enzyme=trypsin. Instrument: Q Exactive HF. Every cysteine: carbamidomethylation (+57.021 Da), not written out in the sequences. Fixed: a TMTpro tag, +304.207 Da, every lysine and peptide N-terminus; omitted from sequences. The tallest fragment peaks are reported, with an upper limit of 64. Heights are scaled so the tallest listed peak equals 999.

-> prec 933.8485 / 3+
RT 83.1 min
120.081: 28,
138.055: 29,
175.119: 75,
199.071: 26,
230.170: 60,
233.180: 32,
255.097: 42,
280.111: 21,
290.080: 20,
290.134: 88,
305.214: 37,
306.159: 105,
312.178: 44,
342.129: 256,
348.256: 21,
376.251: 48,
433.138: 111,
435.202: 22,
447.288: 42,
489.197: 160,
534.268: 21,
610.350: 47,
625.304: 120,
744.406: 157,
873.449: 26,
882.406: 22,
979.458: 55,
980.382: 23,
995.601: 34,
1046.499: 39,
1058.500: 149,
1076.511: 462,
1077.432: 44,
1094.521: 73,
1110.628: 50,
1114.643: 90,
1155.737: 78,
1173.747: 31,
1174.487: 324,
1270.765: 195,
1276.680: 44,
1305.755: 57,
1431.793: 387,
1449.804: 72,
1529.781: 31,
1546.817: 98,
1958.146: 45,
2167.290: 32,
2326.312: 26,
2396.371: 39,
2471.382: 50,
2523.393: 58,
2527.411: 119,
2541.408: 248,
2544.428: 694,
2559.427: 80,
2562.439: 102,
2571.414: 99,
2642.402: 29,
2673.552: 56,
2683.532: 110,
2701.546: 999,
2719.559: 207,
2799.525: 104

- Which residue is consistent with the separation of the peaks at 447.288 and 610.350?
  The distance between the peaks is 163.062, which fits the residue mass of tyrosine (Y), 163.063.

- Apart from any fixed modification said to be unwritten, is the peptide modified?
  Yes. Modification(s): phosphorylation on S8.

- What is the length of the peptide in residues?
  16 residues long.

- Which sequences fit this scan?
  1. AAYLKDGS[+79.9663]KEPIVEMR - 0.99

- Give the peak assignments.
  y1 +R = 175.119 | y2 +M = 306.159 | y3 +E = 435.202 | y4 +V = 534.268 | y6 +PI = 744.406 | y7 +E = 873.449 | y8 +K = 1305.755 | y10 +GS[+79.9663] = 1529.781 | b1 +A = 376.251 | b2 +A = 447.288 | b3 +Y = 610.350 | b5 +LK = 1155.737 | b6 +D = 1270.765 | y10-H3PO4 = 1431.793 | y11-H3PO4 = 1546.817 | y15-H3PO4 = 2326.312 | b10-H3PO4 = 1958.146 | a1 = 348.256 | precursor = 2799.525 | cleaved tag = 305.214

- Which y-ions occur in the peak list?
  y1, y2, y3, y4, y6, y7, y8 and y10.

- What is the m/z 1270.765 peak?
  The peak at m/z 1270.765 comes from b6, that is, the first 6 residues (AAYLKD), charge 1+.